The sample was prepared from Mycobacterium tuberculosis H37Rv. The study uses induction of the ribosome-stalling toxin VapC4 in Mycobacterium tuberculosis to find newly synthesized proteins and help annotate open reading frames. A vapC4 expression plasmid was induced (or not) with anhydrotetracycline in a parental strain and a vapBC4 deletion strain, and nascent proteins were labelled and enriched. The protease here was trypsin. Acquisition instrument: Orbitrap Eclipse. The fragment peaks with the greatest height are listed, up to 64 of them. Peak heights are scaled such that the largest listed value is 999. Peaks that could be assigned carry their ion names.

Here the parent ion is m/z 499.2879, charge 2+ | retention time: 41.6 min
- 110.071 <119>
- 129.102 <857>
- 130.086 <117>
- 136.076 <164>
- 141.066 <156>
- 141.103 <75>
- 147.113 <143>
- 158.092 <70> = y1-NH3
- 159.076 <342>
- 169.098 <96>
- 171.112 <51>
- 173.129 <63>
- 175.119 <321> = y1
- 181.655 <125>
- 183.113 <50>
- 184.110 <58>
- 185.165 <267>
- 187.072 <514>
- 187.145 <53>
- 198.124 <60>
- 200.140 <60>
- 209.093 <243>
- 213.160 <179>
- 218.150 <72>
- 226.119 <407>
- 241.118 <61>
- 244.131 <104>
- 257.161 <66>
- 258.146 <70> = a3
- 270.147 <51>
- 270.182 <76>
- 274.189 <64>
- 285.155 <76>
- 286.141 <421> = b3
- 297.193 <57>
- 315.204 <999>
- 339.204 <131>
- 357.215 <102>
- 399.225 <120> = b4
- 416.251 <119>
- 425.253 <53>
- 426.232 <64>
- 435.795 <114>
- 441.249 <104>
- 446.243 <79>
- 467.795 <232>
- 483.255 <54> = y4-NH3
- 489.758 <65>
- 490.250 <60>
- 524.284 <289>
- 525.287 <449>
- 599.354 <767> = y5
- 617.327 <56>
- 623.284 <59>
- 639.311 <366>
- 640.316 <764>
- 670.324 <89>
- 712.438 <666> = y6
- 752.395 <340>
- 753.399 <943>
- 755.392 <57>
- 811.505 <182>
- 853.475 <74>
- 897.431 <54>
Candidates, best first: {"VDAIVIDPR": "80%"}
Observed mass: 996.561 Da